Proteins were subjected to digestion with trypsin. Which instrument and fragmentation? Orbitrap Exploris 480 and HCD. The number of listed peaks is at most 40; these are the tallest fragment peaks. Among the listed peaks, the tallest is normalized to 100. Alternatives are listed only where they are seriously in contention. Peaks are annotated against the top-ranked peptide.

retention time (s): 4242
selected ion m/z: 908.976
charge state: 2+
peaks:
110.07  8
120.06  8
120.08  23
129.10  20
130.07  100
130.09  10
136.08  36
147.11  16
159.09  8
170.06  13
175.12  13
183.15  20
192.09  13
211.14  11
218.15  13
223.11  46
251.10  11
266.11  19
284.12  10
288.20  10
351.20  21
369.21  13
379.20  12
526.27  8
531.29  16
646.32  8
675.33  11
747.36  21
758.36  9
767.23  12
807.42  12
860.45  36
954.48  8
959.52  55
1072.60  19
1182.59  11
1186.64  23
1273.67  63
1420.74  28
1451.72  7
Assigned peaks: y1+ +R (175.12) | y4+ +EIN (531.29) | y5+ +D (646.32) | y6+ +T (747.36) | y7+ +L (860.45) | y8+ +V (959.52) | y9+ +I (1072.60) | y10+ +N (1186.64) | y11+ +S (1273.67) | y12+ +F (1420.74) | b3+ +EGP (284.12) | b3-H2O+ (266.11) | b4-H2O+ (379.20) | b5-H2O+ (526.27) | int PL-CO (183.15) | int PL (211.14) | immonium F (120.08)
Peptide call: EGPLFSNIVLTDEINR
ID confidence: 0.99
Not ruled out: nothing close
Formula: C80H129N21O27 | Monoisotopic mass: 1815.9367 Da | Bond coverage: 11 of 15 | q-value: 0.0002 | Neutral mass: 1815.937 Da | Order not fixed by the main ion series: E1-P3, E13-N15